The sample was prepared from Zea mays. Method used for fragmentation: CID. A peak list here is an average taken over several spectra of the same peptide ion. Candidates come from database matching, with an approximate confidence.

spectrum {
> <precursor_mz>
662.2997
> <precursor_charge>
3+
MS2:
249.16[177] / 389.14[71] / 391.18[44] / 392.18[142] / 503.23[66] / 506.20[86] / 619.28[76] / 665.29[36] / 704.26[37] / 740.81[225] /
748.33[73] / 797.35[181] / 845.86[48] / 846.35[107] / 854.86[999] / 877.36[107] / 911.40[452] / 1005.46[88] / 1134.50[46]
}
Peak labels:
| m/z | ion |
|---|---|
| 249.16 | a2 |
| 389.14 | int(DLC[Carbamidomethyl]) |
| 391.18 | y3 |
| 392.18 | b3 |
| 503.23 | y8 2+ |
| 506.20 | y4 |
| 619.28 | y5 |
| 665.29 | b5 |
| 740.81 | y11 2+ |
| 748.33 | y6 |
| 797.35 | y12 2+ |
| 845.86 | y13-H2O 2+ |
| 846.35 | y13-NH3 2+ |
| 854.86 | y13 2+ |
| 877.36 | y7 |
| 911.40 | y14 2+ |
| 1005.46 | y8 |
| 1134.50 | y9 |
Proposed peptide: YLDLC[Carbamidomethyl]WEKEEIDEDK (confidence 99%)
Modified residues: carbamidomethylation on C5
Formula: C87H129N19O32S
Explained intensity: 99%